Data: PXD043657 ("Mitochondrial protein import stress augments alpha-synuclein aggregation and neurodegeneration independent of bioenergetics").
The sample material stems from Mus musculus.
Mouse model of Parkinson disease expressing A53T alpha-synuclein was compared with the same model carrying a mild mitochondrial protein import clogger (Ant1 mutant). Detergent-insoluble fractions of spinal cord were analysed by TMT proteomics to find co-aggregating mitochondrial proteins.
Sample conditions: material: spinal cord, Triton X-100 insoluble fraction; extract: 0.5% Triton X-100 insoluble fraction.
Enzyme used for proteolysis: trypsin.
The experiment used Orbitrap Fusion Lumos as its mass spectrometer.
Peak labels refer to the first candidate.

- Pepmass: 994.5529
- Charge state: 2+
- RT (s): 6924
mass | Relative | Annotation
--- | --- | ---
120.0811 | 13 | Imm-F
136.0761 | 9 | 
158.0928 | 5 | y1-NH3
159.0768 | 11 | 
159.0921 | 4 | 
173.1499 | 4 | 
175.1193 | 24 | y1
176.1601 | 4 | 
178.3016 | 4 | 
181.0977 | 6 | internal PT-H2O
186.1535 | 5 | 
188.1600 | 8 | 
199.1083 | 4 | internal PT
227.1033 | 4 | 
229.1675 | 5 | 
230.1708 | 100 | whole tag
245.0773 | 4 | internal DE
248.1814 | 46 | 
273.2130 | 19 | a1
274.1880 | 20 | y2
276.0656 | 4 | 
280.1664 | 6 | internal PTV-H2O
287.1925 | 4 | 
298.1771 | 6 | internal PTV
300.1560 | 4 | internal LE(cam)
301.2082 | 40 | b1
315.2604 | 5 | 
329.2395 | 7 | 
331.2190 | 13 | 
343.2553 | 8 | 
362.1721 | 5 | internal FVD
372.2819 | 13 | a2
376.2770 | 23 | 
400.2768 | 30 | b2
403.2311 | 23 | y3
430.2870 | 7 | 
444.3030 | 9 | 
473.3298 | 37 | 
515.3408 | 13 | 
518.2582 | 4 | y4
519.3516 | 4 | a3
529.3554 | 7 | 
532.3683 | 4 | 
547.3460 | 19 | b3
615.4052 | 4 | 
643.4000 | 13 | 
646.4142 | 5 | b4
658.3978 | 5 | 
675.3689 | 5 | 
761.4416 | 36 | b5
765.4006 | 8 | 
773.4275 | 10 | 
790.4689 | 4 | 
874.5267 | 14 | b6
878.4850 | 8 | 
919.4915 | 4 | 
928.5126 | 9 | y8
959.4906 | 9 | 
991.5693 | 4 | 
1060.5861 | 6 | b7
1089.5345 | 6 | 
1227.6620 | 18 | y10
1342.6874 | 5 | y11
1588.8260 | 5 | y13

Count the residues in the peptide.
A total of 15 residues.

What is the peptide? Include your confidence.
(tmt)-AVFVDLE(cam)PTVIDEVR
Est. probability: 90%

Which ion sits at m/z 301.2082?
At m/z 301.2082: b1, corresponding to the first residue (A), charge 1+.

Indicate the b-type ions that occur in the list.
b1, b2, b3, b4, b5, b6 and b7.

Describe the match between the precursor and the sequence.
The computed m/z is 994.5487; the error is therefore +4.2 ppm.

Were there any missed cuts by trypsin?
There are none.